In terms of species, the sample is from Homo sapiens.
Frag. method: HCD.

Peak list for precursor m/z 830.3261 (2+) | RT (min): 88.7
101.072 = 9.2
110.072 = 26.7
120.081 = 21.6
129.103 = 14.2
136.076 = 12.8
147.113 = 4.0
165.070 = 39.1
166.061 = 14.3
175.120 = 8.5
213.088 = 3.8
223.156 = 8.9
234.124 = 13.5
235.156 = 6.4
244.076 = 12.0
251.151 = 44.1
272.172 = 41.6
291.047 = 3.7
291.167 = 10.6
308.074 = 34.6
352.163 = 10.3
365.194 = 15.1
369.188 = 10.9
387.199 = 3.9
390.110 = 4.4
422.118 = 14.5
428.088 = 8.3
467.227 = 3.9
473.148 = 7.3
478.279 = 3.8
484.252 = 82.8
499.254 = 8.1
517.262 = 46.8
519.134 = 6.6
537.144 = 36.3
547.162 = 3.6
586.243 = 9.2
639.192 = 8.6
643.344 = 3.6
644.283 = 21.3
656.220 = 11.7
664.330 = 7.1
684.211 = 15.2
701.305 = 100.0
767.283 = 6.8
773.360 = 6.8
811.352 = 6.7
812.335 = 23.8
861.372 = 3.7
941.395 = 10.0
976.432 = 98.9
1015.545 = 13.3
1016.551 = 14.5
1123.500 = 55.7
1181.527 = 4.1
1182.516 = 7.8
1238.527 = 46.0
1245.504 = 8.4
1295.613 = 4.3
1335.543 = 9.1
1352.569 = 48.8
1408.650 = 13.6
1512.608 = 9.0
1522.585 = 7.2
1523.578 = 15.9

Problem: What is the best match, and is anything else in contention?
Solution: M[Oxidation]C[Carbamidomethyl]NDFFQGC[Carbamidomethyl]PDRP
Est. probability: 99%

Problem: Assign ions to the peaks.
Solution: y6 (701.305), y8 (976.432), y4 (484.252), y9 (1123.500), y11 (1352.569), y10 (1238.527), y2 (272.172), b4 (537.144), b2 (308.074), y7-NH3 (812.335), Imm-F (120.081), y5 (644.283), b5 (684.211), b3 (422.118), b2-CH4SO (244.076), a5 (656.220), y3-H2O (369.188), Imm-Q (101.072), y11-NH3 (1335.543), y12 (1512.608), b4-CH4SO (473.148), b6-CH4SO (767.283), y7-H2O (811.352), b4-H2O (519.134), internal C[Carbamidomethyl]ND (390.110), y3 (387.199), y4-NH3 (467.227), internal PD (213.088)